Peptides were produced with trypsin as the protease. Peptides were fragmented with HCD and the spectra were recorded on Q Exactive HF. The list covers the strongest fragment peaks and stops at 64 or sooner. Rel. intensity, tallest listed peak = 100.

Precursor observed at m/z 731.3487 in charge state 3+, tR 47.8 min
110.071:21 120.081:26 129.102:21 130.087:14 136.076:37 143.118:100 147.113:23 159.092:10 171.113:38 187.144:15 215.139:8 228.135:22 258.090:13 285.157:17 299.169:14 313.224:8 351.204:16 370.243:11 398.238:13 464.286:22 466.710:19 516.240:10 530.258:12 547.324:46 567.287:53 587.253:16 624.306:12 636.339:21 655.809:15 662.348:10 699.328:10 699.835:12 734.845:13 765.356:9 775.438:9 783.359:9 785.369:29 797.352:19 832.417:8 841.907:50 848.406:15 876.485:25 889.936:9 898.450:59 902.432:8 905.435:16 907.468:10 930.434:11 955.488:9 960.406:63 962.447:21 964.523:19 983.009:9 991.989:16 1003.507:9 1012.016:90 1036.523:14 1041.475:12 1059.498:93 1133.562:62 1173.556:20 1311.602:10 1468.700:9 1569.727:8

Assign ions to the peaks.
y1 +K	147.113
y3 +FG	351.204
y5 +PV	547.324
y6 +D	662.348
y7 +L	775.438
y8 +T	876.485
y9 +C(+57.02)	1036.523
y10 +P	1133.562
y10^2	567.287
b2 +TI	215.139
b7	797.352
b8 +Y	960.406
y1-H2O	129.102
y1-NH3	130.087
b9-H2O	1041.475
a2	187.144
int PC(+57.02)TLD	587.253
immonium H	110.071
immonium F	120.081
immonium Y	136.076

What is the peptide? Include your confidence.
TISDHENYVPC(+57.02)TLDPVFGK (prob. 0.99)

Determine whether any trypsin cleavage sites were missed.
The peptide contains none.